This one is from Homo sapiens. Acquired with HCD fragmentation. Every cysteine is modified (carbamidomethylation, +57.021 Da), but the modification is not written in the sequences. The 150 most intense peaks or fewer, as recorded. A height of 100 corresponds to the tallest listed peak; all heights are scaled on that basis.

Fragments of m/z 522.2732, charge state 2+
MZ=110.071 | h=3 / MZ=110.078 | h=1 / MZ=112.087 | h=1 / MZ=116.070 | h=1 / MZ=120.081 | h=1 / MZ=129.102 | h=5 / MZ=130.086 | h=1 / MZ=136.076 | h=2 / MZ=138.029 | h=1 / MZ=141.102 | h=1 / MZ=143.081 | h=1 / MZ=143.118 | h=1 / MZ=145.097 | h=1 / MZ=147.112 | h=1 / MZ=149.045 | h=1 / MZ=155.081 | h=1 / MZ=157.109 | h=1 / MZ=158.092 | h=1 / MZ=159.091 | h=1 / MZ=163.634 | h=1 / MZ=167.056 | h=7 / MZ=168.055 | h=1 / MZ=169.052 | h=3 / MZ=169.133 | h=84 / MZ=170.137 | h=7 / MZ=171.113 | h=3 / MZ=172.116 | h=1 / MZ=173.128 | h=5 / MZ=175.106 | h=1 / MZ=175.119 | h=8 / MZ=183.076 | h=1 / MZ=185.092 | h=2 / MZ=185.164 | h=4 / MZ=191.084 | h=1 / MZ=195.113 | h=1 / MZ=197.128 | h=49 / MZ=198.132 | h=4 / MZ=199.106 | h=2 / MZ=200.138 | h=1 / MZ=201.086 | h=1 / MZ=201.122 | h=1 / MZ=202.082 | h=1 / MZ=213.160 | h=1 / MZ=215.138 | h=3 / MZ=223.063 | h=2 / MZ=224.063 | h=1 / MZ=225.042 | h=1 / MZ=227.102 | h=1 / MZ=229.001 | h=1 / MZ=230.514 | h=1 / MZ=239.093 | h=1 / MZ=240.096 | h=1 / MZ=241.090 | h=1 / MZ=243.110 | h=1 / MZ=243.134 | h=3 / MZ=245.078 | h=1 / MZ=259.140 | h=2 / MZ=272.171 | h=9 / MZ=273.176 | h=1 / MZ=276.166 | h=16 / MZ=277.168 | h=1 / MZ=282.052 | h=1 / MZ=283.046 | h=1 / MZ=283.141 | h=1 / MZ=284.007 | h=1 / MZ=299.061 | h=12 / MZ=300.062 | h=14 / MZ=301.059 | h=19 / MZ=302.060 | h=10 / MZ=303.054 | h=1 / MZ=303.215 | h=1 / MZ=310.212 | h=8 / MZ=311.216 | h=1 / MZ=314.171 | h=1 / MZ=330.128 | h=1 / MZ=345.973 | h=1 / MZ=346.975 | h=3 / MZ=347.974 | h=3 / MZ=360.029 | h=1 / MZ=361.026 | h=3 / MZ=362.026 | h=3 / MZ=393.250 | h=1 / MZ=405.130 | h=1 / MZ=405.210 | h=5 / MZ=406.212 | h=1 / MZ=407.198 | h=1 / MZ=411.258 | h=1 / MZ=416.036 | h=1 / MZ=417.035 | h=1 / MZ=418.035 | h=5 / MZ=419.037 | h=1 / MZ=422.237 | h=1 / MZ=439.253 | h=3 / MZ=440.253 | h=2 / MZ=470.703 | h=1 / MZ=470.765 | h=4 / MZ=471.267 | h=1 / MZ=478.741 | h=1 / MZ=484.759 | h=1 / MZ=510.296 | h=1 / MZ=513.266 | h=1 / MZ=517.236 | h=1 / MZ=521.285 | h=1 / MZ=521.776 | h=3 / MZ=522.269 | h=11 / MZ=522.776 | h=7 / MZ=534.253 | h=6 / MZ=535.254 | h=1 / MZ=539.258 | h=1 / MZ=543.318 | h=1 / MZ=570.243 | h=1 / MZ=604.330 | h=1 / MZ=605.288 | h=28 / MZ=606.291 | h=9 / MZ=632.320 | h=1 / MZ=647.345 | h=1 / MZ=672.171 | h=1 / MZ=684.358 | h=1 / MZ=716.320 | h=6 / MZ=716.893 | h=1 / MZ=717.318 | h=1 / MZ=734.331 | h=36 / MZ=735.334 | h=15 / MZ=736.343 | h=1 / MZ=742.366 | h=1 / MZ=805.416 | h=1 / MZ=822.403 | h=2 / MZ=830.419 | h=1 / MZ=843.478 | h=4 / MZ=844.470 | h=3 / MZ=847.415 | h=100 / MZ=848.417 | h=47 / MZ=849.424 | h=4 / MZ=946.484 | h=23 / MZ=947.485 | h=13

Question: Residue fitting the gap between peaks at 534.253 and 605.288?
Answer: The gap amounts to 71.035; the matching residue is alanine (A) at residue mass 71.037.

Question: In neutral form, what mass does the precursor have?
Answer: First m/z − 1.00728, then × 2: 1042.532 Da.

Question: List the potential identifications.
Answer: PVLEAEETR (99%)

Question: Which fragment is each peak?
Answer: 112.09 R-NH3 immonium | 157.11 y1-H2O | 158.09 y1-NH3 | 169.13 a2 | 170.14 a2 iso1 | 175.12 y1 | 183.08 internal EA-H2O | 185.16 internal VL-CO | 197.13 b2 | 198.13 b2 iso1 | 201.09 internal EA | 213.16 internal VL | 215.14 internal LE-CO | 243.13 internal LE | 259.14 y2-NH3 | 276.17 y2 | 277.17 y2 iso1 | 310.21 b3 | 311.22 b3 iso1 | 314.17 internal LEA | 330.13 internal EAE | 405.21 y3 | 406.21 y3 iso1 | 411.26 a4 | 439.25 b4 | 510.30 b5 | 513.27 prec-H2O 2+ | 522.27 prec 2+ | 522.78 prec 2+ iso1 | 534.25 y4 | 535.25 y4 iso1 | 605.29 y5 | 606.29 y5 iso1 | 716.32 y6-H2O | 717.32 y6-H2O iso1 | 734.33 y6 | 735.33 y6 iso1 | 736.34 y6 iso2 | 847.42 y7 | 848.42 y7 iso1 | 849.42 y7 iso2 | 946.48 y8 | 947.49 y8 iso1

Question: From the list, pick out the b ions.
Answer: b2, b3, b4 and b5.

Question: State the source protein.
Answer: F-box only protein 42 (FBXO42, Q6P3S6), residues 34 to 42.

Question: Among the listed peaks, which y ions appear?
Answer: y1, y2, y3, y4, y5, y6, y7 and y8.